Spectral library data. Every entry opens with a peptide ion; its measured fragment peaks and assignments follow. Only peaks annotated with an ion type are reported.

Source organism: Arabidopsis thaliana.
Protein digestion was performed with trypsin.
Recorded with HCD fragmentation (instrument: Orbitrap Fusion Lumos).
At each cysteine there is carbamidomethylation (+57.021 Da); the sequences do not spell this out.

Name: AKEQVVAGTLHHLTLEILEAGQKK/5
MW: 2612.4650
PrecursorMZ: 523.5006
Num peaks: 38
171.149 18 int(VV-CO)
187.143 19 int(TL-CO)
197.128 14 int(TL-H2O)
199.143 10 int(VV)
200.139 9 b2
215.139 30 int(TL)
228.133 6 int(QV)
243.133 8 int(LE)
275.207 5 y2
278.658 5 b5^2
311.172 6 b3-H2O
314.172 12 int(LEA)
328.190 6 b6^2
357.176 6 int(EQV)
387.229 12 y7^2
427.253 5 int(ILEA)
440.214 8 b4-NH3
443.771 9 y8^2
457.240 26 b4
460.287 17 y4
485.272 6 int(KEQV)
508.293 6 y9^2
531.325 32 y5
539.284 17 b5-NH3
556.309 79 b5
577.332 6 y15^3
615.358 5 y11^2
630.026 43 y17^3
642.358 8 y6-H2O
653.706 100 y18^3
660.367 51 y6
686.729 16 y19^3
740.429 13 y13^2
773.451 39 y7
808.961 12 y14^2
886.536 17 y8
944.534 10 y17^2
1015.574 10 y9
Certainty: 0.99

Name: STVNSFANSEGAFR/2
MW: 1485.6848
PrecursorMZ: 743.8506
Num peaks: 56
158.093 2 y1-NH3
161.092 12 a2
171.077 16 b2-H2O
173.129 5 int(TV-CO)
174.088 4 int(NS-CO)
175.119 16 y1
183.113 2 int(TV-H2O)
184.071 2 int(NS-H2O)
186.124 3 int(VN-CO)
189.087 26 b2
201.124 4 int(TV)
202.082 13 int(NS)
207.113 3 int(SF-CO)
214.119 15 int(VN)
235.108 3 int(SF)
258.110 2 int(EGA)
270.145 35 b3-H2O
283.141 6 int(VNS-H2O)
288.156 3 b3
301.152 8 int(VNS)
305.162 5 y2-NH3
315.168 2 int(TVN)
322.188 10 y2
331.142 5 int(NSF-H2O)
349.151 8 int(NSF)
384.189 4 b4-H2O
393.226 4 y3
402.199 4 b4
420.188 3 int(NSFA)
426.200 2 y8^2
433.220 3 y4-NH3
450.247 28 y4
471.220 4 b5-H2O
472.206 3 b5-NH3
489.231 6 b5
561.280 2 y5-H2O
579.290 13 y5
591.277 5 y11-H2O^2
600.277 2 y11^2
648.311 2 y6-H2O
666.322 25 y6
762.357 2 y7-H2O
763.341 8 y7-NH3
780.365 53 y7
833.388 4 y8-H2O
834.379 10 y8-NH3
851.402 100 y8
981.444 4 y9-NH3
998.470 62 y9
1067.490 5 y10-H2O
1085.502 59 y10
1181.536 7 y11-H2O
1182.520 20 y11-NH3
1199.544 65 y11
1281.590 5 y12-NH3
1298.612 10 y12
Certainty: 0.99

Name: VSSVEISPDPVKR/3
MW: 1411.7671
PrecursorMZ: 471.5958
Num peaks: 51
157.097 2 int(SP-CO)
159.113 69 a2
169.097 11 b2-H2O
173.128 3 int(IS-CO)
175.119 16 y1
185.092 4 int(SP)
187.108 51 b2
197.128 9 int(PV)
201.123 12 int(IS)
211.108 2 int(VE-H2O)
213.087 12 int(PD)
215.139 19 int(EI-CO)
225.124 4 int(EI-H2O)
229.118 18 int(VE)
243.134 8 int(EI)
250.171 17 y4^2
256.129 36 b3-H2O
274.140 8 b3
286.187 2 y2-NH3
298.140 4 int(SVE-H2O)
300.120 6 int(SPD)
303.214 5 y2
307.684 2 y5^2
312.156 10 int(DPV)
316.151 26 int(SVE)
330.166 5 int(EIS)
342.203 5 int(VEI)
355.199 4 b4-H2O
356.211 36 y6^2
399.728 44 y7^2
402.283 3 y3
403.183 23 int(SSVE)
429.235 6 int(SVEI)
456.270 16 y8^2
482.310 3 y4-NH3
499.336 100 y4
502.250 2 b5
511.786 26 y9-H2O^2
520.791 24 y9^2
570.325 10 y10^2
604.836 2 y11-H2O^2
613.841 12 y11^2
648.352 4 y12-H2O^2
657.357 19 y12^2
694.394 2 y6-NH3
711.415 75 y6
798.447 89 y7
911.531 33 y8
1022.561 3 y9-H2O
1040.572 25 y9
1139.636 2 y10
Certainty: 0.99

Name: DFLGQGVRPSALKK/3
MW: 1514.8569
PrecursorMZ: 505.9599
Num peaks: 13
129.102 41 y1-H2O
130.086 14 y1-NH3
147.113 21 y1
235.107 98 a2
245.090 3 b2-H2O
263.102 35 b2
275.207 6 y2
478.305 10 y9^2
542.333 7 y10^2
562.335 6 y11-NH3^2
570.844 91 y11^2
618.877 5 y12-NH3^2
627.386 100 y12^2
Certainty: 0.99